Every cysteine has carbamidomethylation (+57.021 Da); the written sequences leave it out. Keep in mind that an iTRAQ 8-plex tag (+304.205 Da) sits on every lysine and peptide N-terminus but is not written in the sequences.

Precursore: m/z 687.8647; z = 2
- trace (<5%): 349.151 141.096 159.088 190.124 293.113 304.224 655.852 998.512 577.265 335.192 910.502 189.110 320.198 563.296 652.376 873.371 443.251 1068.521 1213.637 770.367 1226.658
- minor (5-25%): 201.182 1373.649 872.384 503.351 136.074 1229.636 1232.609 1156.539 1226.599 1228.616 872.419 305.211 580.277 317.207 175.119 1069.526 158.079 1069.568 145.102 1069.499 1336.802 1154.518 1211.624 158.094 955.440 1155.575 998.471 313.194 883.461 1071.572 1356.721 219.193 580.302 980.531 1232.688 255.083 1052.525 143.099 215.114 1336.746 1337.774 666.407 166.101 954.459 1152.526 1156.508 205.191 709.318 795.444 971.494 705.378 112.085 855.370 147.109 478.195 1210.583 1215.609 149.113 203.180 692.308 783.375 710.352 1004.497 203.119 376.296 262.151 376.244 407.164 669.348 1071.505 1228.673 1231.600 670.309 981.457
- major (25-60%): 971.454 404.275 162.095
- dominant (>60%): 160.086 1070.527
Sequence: VVYENAYGR [almost certain]
Theoretical neutral mass: 1373.7246 Da
From protein: Thioredoxin reductase 1, cytoplasmic (Txnrd1, Q9JMH6)
Observed mass: 1373.715 Da
Order not fixed by the main ion series: N5-A6, Y7-G8
Annotation: 971.454 y8 | 404.275 b1 | 872.384 y7 | 503.351 b2 | 136.074 imm Y | 305.211 whole tag | 580.277 y5 | 175.119 y1 | 158.094 y1-17 | 980.531 b6 | 215.114 y2-17 | 666.407 b3 | 709.318 y6 | 795.444 b4 | 112.085 imm R-17 | 855.370 y7-17 | 692.308 y6-17 | 349.151 internal NAY

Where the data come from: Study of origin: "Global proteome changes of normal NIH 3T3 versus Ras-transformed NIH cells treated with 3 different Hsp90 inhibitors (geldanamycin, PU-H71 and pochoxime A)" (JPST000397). Sampled organism(s): Mus musculus. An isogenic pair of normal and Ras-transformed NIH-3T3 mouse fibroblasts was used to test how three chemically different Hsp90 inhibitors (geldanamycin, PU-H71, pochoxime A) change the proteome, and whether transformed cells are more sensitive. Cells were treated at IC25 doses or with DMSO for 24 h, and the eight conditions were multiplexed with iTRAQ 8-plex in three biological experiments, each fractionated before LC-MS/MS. Digestion: trypsin. Spectrometer: TripleTOF 5600.